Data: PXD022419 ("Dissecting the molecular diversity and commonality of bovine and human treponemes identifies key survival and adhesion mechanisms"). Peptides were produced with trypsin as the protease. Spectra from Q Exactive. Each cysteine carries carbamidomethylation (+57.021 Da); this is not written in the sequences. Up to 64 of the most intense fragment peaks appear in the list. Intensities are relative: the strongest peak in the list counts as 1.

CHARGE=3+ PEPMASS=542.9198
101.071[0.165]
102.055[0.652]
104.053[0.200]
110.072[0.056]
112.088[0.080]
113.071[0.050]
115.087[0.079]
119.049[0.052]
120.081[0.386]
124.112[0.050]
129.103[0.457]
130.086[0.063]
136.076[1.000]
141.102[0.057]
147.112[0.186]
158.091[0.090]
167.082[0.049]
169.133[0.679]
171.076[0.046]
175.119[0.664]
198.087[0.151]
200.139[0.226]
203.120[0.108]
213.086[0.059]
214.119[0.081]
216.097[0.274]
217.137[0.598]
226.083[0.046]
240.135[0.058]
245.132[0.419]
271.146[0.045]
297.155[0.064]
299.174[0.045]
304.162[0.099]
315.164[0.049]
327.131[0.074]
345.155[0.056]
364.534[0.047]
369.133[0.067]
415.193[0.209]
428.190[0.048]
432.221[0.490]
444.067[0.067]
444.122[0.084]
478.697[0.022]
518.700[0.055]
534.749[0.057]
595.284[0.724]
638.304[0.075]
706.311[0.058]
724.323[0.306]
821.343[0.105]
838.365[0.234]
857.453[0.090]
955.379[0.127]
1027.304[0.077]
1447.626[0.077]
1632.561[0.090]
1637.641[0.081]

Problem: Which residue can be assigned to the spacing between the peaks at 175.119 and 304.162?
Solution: Gap 129.043: glutamate (E), residue mass 129.043.

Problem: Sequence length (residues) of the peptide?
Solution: The peptide has 13 residues.

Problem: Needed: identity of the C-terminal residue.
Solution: The residue is arginine (R).

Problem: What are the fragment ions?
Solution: 175.119: y1+ | 304.162: y2+ | 432.221: y3+ | 595.284: y4+ | 724.323: y5+ | 838.365: y6+ | 245.132: b2+ | 158.091: y1-NH3+ | 415.193: y3-NH3+ | 706.311: y5-H2O+ | 821.343: y6-NH3+ | 217.137: a2+ | 198.087: int NT-H2O | 214.119: int VN | 216.097: int NT | 297.155: int VNT-H2O | 315.164: int VNT | 101.071: Imm-Q | 102.055: Imm-E | 104.053: Imm-M | 112.088: Imm-R-NH3 | 136.076: Imm-Y

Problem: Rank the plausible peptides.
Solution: IMVNTETNEYQER (very high)

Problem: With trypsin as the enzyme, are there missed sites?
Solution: No.